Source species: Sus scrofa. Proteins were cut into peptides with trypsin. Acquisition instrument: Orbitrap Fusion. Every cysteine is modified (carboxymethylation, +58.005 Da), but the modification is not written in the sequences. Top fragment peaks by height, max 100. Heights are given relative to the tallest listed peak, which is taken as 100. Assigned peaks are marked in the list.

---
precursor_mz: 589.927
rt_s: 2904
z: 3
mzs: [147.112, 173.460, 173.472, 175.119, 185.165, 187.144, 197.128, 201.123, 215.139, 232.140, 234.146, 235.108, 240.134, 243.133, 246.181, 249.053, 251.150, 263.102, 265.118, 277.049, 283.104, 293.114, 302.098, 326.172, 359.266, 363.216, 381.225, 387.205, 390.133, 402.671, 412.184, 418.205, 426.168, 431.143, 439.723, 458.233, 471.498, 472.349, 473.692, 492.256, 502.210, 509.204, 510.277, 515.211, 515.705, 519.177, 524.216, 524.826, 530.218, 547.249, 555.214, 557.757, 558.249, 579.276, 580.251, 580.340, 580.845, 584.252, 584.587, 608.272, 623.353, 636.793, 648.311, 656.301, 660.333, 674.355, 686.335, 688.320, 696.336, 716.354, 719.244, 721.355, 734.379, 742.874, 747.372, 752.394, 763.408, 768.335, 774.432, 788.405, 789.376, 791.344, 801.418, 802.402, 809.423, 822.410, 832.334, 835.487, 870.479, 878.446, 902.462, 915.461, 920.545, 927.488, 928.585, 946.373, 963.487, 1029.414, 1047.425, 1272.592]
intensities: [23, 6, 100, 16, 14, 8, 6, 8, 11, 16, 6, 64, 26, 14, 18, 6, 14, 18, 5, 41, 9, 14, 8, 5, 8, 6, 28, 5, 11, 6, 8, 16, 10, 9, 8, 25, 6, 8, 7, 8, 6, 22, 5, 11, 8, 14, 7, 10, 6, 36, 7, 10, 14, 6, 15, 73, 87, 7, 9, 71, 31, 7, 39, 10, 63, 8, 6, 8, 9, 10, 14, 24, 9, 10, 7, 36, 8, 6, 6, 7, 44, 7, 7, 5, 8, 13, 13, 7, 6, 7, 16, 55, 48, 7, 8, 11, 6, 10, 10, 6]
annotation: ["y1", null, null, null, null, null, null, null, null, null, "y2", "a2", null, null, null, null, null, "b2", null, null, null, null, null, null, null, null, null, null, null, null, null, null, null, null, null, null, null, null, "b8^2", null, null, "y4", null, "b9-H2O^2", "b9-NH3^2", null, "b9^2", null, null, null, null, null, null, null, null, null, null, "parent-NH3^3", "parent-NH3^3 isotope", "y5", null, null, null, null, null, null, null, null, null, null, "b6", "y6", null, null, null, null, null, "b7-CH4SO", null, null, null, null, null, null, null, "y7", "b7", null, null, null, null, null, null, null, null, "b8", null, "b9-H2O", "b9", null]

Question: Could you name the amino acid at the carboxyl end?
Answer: Lysine, symbol K.

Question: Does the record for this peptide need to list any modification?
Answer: Yep: oxidation on M3.

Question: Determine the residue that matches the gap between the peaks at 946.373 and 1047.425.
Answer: Taking the difference yields 101.052, in agreement with threonine (T), residue mass 101.048.

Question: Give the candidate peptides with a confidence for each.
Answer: FDM[Oxidation]HGDINTIVCNSK 0.99
Looks chimeric with: DFYELEPHK/2 at m/z 589.28, with y3 381.225, b3 426.168, b4 555.214, y5 623.353, y6 752.394, y7 915.461